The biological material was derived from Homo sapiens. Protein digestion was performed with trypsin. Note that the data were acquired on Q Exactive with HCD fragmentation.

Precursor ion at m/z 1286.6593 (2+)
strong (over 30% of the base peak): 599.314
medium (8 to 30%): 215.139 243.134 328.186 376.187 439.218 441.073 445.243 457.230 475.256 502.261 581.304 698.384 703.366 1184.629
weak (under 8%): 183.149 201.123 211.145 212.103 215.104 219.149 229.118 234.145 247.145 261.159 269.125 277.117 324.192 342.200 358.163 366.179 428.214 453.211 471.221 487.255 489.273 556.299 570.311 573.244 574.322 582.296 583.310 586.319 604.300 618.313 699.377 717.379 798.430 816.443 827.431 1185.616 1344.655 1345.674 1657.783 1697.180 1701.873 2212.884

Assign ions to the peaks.
234.145 = y2; 445.243 = y4; 502.261 = y5; 599.314 = y6; 698.384 = y7; 827.431 = y8; 1184.629 = y11; 1344.655 = y12; 1657.783 = y15; 243.134 = b2; 342.200 = b3; 457.230 = b4; 570.311 = b5; 717.379 = b6; 816.443 = b7; 428.214 = y4-17; 581.304 = y6-18; 582.296 = y6-17; 324.192 = b3-18; 439.218 = b4-18; 699.377 = b6-18; 798.430 = b7-18; 215.139 = a2; 183.149 = internal-PL-28; 201.123 = internal-DI-28; 211.145 = internal-PL; 212.103 = internal-PN; 215.104 = internal-VD; 219.149 = internal-FV-28; 229.118 = internal-DI; 247.145 = internal-FV; 261.159 = internal-IF; 269.125 = internal-GPN; 277.117 = internal-FE; 328.186 = internal-LVD; 366.179 = internal-PGPN; 376.187 = internal-DIF; 453.211 = internal-PGPNS; 475.256 = internal-VDIF; 487.255 = internal-PLFE; 489.273 = internal-LFEV; 586.319 = internal-PLFEV

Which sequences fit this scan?
ELVDIFVVGQQC(+57.02)PLFEVPGPNSK - very strong, 99%

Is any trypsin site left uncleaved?
Zero.

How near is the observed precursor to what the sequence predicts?
The calculated m/z comes out at 1286.6594, for an error of -0.1 ppm.